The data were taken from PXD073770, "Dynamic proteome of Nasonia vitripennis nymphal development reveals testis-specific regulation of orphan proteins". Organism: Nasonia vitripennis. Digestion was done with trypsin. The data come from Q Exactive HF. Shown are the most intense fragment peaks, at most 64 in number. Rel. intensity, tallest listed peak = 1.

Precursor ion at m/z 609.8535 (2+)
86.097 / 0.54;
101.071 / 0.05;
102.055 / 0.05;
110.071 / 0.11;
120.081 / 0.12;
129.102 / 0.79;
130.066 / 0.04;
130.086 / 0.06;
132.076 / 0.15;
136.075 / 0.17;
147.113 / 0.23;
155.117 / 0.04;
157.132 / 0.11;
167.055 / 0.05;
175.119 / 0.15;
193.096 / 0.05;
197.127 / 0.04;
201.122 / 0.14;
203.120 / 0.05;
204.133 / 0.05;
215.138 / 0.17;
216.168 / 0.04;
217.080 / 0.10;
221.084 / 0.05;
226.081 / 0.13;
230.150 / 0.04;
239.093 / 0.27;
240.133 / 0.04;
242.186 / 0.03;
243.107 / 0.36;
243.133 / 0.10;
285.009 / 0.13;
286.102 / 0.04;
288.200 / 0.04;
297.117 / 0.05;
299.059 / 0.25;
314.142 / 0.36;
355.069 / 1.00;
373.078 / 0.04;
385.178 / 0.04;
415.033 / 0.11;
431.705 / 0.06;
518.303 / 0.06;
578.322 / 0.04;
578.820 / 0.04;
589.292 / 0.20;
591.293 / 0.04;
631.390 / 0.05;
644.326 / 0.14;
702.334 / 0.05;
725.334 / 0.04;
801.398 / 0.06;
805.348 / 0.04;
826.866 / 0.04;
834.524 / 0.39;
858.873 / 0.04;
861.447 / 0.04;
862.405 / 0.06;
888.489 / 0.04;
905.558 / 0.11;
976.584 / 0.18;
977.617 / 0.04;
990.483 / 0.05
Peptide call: NQAAPLAHVIGK [90%]
Mods: none
Precursor mass error: +3.6 ppm
Bonds covered: 5 of 11
Source protein: Phosphoribosylformylglycinamidine synthase (A0A7M7QV66)
Taxon: Nasonia vitripennis
Measured neutral mass: 1217.692 Da
Order not fixed by the main ion series: N1-Q2, P5-I10
Identified fragments: immonium L/I (86.097) | immonium Q (101.071) | immonium H (110.071) | y1-H2O (129.102) | y1-NH3 (130.086) | y1 (147.113) | y2 (204.133) | b2-NH3 (226.081) | internal AAP (240.133) | b2 (243.107) | b3-NH3 (297.117) | b3 (314.142) | b4 (385.178) | internal PLAHV (518.303) | internal PLAHVI (631.390) | y8 (834.524) | y9 (905.558) | y10 (976.584)